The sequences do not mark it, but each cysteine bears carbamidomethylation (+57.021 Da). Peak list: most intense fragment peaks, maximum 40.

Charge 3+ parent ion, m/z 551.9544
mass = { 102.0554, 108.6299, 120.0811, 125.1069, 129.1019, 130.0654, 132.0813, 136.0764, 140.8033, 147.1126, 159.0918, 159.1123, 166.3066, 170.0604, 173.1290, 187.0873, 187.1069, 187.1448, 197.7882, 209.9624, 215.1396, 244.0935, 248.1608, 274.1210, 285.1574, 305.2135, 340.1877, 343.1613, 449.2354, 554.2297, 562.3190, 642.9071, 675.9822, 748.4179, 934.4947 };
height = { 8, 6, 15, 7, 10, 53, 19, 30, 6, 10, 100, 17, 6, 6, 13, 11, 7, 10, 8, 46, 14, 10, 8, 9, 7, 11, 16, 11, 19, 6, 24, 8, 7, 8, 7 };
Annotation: 147.1126 y1 +K, 248.1608 y2 +T, 449.2354 y4 +SN, 562.3190 y5 +L, 748.4179 y7 +SV, 934.4947 y8 +W, 215.1396 b2 +LT, 129.1019 y1-H2O, 187.1448 a2, 159.1123 internal SV-CO, 187.1069 internal SV, 244.0935 internal NE, 343.1613 internal NEV, 102.0554 Imm-E, 136.0764 Imm-Y, 159.0918 Imm-W
Proposed peptide: LTYNEVWSVLSNTK [0.99]
Modified residues: none | Precursor error: +0.2 ppm | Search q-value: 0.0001 | Stretches of unproven order: L1-T2, Y3-V6, S8-V9, S11-N12

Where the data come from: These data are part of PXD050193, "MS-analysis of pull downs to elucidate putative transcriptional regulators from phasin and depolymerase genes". Organism: Cupriavidus necator H16. Conditions of this sample: strain: Re2058/pCB113 (derived from H16); material: promoter pull-down eluate from crude protein extract; medium: mineral salts medium with canola oil and urea; treatment: promoter DNA pull-down. The protease used was trypsin. Spectra were acquired on Q Exactive HF. Multiply charged fragments may be listed at their singly charged m/z, since the data were charge-deconvoluted.